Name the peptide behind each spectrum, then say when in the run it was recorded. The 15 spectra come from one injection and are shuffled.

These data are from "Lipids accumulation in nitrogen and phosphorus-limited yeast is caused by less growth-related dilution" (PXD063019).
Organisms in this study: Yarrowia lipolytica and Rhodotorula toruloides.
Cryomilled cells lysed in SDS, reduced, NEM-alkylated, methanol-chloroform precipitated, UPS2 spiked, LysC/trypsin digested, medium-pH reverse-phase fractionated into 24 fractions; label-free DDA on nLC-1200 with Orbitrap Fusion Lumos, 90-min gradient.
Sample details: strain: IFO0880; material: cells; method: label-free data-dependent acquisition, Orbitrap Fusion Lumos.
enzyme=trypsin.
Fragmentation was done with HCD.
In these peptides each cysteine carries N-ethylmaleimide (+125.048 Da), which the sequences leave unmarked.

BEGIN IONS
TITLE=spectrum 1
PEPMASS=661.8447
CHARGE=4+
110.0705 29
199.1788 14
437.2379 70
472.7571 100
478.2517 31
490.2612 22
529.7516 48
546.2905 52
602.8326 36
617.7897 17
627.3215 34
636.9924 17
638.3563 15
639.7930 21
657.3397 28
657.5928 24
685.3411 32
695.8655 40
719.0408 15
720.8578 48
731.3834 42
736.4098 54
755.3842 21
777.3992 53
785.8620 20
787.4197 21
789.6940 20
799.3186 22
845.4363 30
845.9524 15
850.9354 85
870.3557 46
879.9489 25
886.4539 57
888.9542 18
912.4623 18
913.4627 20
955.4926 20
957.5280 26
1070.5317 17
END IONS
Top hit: (ac)-AARPVAQHAFLADALDSLQHSVER
Assignment confidence: secure, 99%
Peak labels:
110.0705  H immonium
437.2379  b8(2+)
472.7571  b9(2+)
478.2517  y8(2+)
490.2612  y4
546.2905  b10(2+)
602.8326  b11(2+)
627.3215  y5
636.9924  y17(3+)
638.3563  b12(2+)
657.3397  precursor-18(4+)
657.5928  precursor-17(4+)
685.3411  y12(2+)
695.8655  b13(2+)
719.0408  b20(3+)
720.8578  y13(2+)
731.3834  b14(2+)
736.4098  b7
755.3842  y6
777.3992  y14(2+)
845.4363  b16(2+)
850.9354  y15(2+)
879.9489  b17-18(2+)
886.4539  y16(2+)
888.9542  b17(2+)
955.4926  y8
1070.5317  y9
tR = 81.9 min

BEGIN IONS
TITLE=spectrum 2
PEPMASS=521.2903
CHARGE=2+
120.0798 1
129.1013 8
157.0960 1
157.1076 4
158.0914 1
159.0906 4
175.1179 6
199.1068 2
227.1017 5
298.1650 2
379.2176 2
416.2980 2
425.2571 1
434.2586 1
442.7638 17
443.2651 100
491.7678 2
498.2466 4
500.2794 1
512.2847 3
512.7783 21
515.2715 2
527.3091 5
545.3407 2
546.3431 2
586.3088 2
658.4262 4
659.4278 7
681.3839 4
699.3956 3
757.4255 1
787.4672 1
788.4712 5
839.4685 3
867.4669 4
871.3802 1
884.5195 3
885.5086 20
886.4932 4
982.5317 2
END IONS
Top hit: RWLAPGWR
Assignment confidence: secure, 99%
Peak labels:
157.1076  y1-18
158.0914  y1-17
159.0906  W immonium
175.1179  y1
498.2466  y4-17
512.2847  precursor-18(2+)
512.7783  precursor-17(2+)
515.2715  y4
527.3091  b4
586.3088  y5
681.3839  b6
699.3956  y6
839.4685  a7
867.4669  b7
tR = 47.3 min

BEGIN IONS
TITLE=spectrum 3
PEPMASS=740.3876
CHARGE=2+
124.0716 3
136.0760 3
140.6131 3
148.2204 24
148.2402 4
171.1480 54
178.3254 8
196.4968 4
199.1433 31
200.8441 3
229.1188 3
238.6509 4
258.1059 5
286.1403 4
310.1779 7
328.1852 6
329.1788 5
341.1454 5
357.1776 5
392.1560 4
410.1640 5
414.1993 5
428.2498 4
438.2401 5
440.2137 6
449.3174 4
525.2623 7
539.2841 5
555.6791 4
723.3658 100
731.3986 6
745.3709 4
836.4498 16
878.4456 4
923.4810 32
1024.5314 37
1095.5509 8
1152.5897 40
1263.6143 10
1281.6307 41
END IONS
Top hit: VVEGATSLPTSQYK
Assignment confidence: secure, 99%
Peak labels:
136.0760  Y immonium
171.1480  a2
199.1433  b2
229.1188  VE internal
258.1059  EGA internal
286.1403  VEG internal
310.1779  y2
328.1852  b3
357.1776  VEGA internal
414.1993  PTSQ internal
438.2401  y3
525.2623  y4
539.2841  b6-18
723.3658  y6
836.4498  y7
923.4810  y8
1024.5314  y9
1095.5509  y10
1152.5897  y11
1263.6143  y12-18
1281.6307  y12
tR = 40.2 min

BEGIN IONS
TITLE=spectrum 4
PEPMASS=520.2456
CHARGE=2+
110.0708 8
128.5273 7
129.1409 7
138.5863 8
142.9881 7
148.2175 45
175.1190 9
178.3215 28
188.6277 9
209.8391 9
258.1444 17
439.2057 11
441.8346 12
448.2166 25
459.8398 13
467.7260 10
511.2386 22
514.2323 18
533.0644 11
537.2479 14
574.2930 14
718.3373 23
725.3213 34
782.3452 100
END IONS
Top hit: SGLGSTNTM(ox)R
Assignment confidence: secure, 99%
Peak labels:
175.1190  y1
258.1444  b3
439.2057  y8-18(2+)
448.2166  y8(2+)
467.7260  y9-18(2+)
511.2386  precursor-18(2+)
537.2479  y4
574.2930  y5-64
718.3373  b8
725.3213  y6
782.3452  y7
tR = 18.2 min

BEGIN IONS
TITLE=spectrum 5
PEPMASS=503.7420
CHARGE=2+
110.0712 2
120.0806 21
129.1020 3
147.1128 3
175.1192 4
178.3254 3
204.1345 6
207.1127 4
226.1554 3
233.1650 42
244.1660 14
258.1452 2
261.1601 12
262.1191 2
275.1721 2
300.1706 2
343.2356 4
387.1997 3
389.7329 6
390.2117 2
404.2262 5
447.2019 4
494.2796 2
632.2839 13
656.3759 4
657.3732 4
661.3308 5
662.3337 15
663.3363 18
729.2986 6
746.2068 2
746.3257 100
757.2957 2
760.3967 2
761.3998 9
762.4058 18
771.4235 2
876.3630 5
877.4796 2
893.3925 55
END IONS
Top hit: IFNCTQR
Assignment confidence: secure, 99%
Peak labels:
120.0806  F immonium
175.1192  y1
233.1650  a2
261.1601  b2
262.1191  FN internal
387.1997  y3-17
404.2262  y3
447.2019  y6(2+)
632.2839  y4
729.2986  y5-17
746.3257  y5
876.3630  y6-17
893.3925  y6
tR = 41.1 min

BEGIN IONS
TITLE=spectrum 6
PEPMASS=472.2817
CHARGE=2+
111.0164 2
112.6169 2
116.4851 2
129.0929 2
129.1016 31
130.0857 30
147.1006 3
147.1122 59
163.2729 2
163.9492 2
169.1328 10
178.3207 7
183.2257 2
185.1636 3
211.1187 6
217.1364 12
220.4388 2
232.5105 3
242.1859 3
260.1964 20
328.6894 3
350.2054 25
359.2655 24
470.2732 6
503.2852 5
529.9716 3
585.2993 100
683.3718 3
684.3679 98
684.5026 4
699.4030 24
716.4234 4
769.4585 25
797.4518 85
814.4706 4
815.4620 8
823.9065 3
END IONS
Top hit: ARIEDVLK
Assignment confidence: probable, 95%
Peak labels:
129.1016  y1-18
130.0857  y1-17
147.1122  y1
211.1187  b2-17
242.1859  y2-18
260.1964  y2
359.2655  y3
470.2732  b4
585.2993  b5
684.3679  b6
716.4234  y6
769.4585  a7
797.4518  b7
tR = 38.4 min

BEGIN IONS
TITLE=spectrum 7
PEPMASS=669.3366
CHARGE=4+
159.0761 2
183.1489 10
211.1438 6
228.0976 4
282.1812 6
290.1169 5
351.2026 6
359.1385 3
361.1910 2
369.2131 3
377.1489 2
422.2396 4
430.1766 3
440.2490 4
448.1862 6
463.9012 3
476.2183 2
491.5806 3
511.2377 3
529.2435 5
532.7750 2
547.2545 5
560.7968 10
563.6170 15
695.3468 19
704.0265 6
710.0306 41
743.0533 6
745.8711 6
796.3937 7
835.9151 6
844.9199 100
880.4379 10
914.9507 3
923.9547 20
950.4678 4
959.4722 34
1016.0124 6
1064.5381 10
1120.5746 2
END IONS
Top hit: ASSMAVPIASAPTTPGDHEERPPLSR
Assignment confidence: secure, 99%
Peak labels:
159.0761  b2
183.1489  PI-28 internal
211.1438  PI internal
228.0976  b3-18
282.1812  PIA internal
290.1169  SMA internal
359.1385  b4-18
369.2131  PIAS internal
377.1489  b4
430.1766  b5-18
440.2490  PIASA internal
448.1862  b5
463.9012  y12(3+)
529.2435  b6-18
547.2545  b6
560.7968  y9(2+)
563.6170  y15(3+)
695.3468  y12(2+)
710.0306  y20(3+)
743.0533  y21(3+)
745.8711  y13(2+)
796.3937  y14(2+)
835.9151  y15-18(2+)
844.9199  y15(2+)
880.4379  y16(2+)
914.9507  y17-18(2+)
923.9547  y17(2+)
950.4678  y18-18(2+)
959.4722  y18(2+)
1016.0124  y19(2+)
1064.5381  y20(2+)
tR = 51.0 min

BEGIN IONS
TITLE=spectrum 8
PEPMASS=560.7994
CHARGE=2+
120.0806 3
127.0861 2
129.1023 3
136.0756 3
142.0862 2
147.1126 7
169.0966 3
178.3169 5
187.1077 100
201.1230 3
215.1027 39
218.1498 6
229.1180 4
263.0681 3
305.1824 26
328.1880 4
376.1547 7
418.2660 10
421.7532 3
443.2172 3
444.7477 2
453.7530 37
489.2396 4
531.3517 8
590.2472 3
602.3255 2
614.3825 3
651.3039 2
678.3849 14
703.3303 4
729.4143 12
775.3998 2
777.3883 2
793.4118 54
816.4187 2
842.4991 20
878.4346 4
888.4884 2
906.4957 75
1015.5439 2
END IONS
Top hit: DVLDM(ox)ILSAK
Assignment confidence: secure, 99%
Peak labels:
129.1023  y1-18
147.1126  y1
187.1077  a2
201.1230  y2-17
215.1027  b2
218.1498  y2
229.1180  LD internal
263.0681  DM(ox) internal
305.1824  y3
328.1880  b3
376.1547  LDM(ox) internal
418.2660  y4
421.7532  y8-64(2+)
443.2172  b4
444.7477  y8-18(2+)
453.7530  y8(2+)
489.2396  LDM(ox)I internal
531.3517  y5
590.2472  b5
678.3849  y6
703.3303  b6
729.4143  y7-64
775.3998  y7-18
793.4118  y7
816.4187  b7
842.4991  y8-64
888.4884  y8-18
906.4957  y8
tR = 82.0 min

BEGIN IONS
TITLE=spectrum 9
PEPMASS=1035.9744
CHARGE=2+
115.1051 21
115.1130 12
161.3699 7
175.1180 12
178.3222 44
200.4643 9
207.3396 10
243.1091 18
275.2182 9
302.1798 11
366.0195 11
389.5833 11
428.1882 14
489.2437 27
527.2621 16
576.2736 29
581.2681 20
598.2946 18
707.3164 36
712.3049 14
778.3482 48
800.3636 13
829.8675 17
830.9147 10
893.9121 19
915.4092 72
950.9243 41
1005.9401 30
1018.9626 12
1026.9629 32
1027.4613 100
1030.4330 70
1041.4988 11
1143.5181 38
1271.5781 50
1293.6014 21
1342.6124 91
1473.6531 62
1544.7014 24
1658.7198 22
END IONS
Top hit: AVNQNAMAQIDHAMSGAGER
Assignment confidence: secure, 99%
Peak labels:
175.1180  y1
243.1091  NQ internal
428.1882  NQNA internal
489.2437  y5
527.2621  b5
576.2736  y6
581.2681  b6-17
598.2946  b6
707.3164  y7
712.3049  b7-17
778.3482  y8
800.3636  b8
829.8675  y16(2+)
893.9121  y17(2+)
915.4092  y9
950.9243  y18(2+)
1026.9629  precursor-18(2+)
1027.4613  precursor-17(2+)
1030.4330  y10
1041.4988  b10
1143.5181  y11
1271.5781  y12
1293.6014  b12
1342.6124  y13
1473.6531  y14
1544.7014  y15
1658.7198  y16
tR = 52.7 min

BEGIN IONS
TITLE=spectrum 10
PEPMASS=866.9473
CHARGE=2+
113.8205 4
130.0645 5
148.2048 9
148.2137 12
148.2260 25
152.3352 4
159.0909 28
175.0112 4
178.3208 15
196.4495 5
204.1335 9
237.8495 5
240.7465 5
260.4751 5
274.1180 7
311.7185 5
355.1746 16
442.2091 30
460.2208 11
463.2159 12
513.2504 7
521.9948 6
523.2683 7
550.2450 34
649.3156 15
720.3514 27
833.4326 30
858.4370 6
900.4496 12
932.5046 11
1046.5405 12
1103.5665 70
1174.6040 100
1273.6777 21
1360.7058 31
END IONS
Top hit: VSWSVAGNVLAVSSGDGK
Assignment confidence: secure, 99%
Peak labels:
159.0909  W immonium
204.1335  y2
274.1180  SW internal
355.1746  b3-18
442.2091  b4-18
460.2208  b4
463.2159  y5
550.2450  y6
649.3156  y7
720.3514  y8
833.4326  y9
858.4370  precursor-17(2+)
900.4496  b9
932.5046  y10
1046.5405  y11
1103.5665  y12
1174.6040  y13
1273.6777  y14
1360.7058  y15
tR = 75.2 min

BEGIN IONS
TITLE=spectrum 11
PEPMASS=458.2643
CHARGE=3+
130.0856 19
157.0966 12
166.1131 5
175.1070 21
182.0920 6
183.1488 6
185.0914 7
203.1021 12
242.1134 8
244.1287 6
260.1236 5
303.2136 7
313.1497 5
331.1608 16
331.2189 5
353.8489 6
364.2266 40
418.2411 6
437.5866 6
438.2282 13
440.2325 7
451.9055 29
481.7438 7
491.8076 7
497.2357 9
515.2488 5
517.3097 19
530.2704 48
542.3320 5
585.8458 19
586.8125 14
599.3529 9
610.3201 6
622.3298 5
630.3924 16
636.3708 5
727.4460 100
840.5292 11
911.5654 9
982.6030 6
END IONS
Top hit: TTSTAALPLVDRK
Assignment confidence: secure, 99%
Peak labels:
130.0856  y1-17
175.1070  a2
185.0914  b2-18
203.1021  b2
242.1134  STA-18 internal
244.1287  TAA internal
260.1236  STA internal
303.2136  y2
331.1608  STAA internal
364.2266  y6(2+)
418.2411  y3
491.8076  y9(2+)
515.2488  b6-18
517.3097  y4
542.3320  y10(2+)
585.8458  y11(2+)
630.3924  y5
636.3708  y12(2+)
727.4460  y6
840.5292  y7
911.5654  y8
982.6030  y9
tR = 42.6 min

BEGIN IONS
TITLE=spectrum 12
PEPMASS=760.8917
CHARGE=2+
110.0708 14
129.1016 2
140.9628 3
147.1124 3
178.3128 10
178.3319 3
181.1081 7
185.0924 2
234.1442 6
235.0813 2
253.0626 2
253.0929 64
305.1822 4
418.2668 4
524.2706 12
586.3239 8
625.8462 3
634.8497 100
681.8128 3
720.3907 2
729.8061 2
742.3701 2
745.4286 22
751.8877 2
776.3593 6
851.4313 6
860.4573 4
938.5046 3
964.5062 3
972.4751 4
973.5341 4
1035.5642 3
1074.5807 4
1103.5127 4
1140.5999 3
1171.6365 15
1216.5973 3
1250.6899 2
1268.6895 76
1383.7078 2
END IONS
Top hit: HDPPTIDPVMLASK
Assignment confidence: secure, 99%
Peak labels:
110.0708  H immonium
129.1016  y1-18
147.1124  y1
234.1442  y2
235.0813  b2-18
253.0929  b2
305.1822  y3
418.2668  y4
524.2706  PPTID internal
586.3239  y11(2+)
625.8462  y12-18(2+)
634.8497  y12(2+)
745.4286  y7
751.8877  precursor-18(2+)
776.3593  b7
860.4573  y8
972.4751  b9
973.5341  y9
1074.5807  y10
1103.5127  b10
1171.6365  y11
1216.5973  b11
1250.6899  y12-18
1268.6895  y12
1383.7078  y13
tR = 56.7 min

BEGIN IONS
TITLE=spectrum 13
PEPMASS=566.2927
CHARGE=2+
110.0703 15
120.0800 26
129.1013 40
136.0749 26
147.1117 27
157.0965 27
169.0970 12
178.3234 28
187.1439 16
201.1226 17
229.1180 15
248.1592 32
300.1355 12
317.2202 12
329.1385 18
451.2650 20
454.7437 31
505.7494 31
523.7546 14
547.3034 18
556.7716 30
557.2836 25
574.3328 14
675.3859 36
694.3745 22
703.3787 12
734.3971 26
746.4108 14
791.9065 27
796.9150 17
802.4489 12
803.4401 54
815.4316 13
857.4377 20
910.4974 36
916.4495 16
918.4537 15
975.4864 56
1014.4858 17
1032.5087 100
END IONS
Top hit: VGGDGATWAGLK
Assignment confidence: secure, 99%
Peak labels:
129.1013  a2
147.1117  y1
157.0965  b2
317.2202  y3
557.2836  precursor-18(2+)
574.3328  y5
675.3859  y6
746.4108  y7
803.4401  y8
918.4537  y9
975.4864  y10
1014.4858  y11-18
1032.5087  y11
tR = 47.2 min

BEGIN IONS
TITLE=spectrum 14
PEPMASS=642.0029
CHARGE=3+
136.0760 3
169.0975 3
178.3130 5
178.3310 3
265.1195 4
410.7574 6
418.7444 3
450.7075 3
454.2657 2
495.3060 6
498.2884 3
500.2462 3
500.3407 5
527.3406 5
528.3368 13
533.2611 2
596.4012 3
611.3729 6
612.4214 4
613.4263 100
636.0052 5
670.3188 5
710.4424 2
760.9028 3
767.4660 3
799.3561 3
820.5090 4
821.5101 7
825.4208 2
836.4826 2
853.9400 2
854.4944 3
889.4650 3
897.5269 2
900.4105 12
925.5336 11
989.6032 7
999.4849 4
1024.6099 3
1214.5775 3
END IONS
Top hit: RPMIIVGSAVTEHEEGAK
Assignment confidence: secure, 99%
Peak labels:
418.7444  b8-18(2+)
450.7075  y8(2+)
454.2657  b9-18(2+)
498.2884  b4
500.2462  y9(2+)
533.2611  y5
611.3729  b5
636.0052  precursor-18(3+)
670.3188  y6
710.4424  b6
760.9028  b14(2+)
767.4660  b7
799.3561  y7
825.4208  b15(2+)
836.4826  b8-18
853.9400  b16(2+)
854.4944  b8
889.4650  b17(2+)
900.4105  y8
925.5336  b9
999.4849  y9
1024.6099  b10
1214.5775  y12
tR = 41.3 min

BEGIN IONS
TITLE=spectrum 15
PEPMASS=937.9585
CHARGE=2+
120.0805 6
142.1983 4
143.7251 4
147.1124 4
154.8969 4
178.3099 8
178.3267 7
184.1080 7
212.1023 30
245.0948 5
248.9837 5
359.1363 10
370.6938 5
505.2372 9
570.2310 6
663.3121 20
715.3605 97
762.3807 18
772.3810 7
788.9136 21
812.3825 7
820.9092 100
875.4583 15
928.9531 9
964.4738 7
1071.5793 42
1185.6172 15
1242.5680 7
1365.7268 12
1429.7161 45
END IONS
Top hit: FSPNPM(ox)NPVIVSAGWDK
Assignment confidence: secure, 99%
Peak labels:
120.0805  F immonium
147.1124  y1
184.1080  PN-28 internal
212.1023  PN internal
245.0948  PM(ox) internal
359.1363  NPM(ox) internal
505.2372  y4
570.2310  PNPM(ox)N internal
663.3121  y6
715.3605  y13(2+)
762.3807  y7
772.3810  y14(2+)
788.9136  y15-64(2+)
812.3825  y15-17(2+)
820.9092  y15(2+)
875.4583  y8
928.9531  precursor-18(2+)
1071.5793  y10
1185.6172  y11
1429.7161  y13
tR = 66.4 min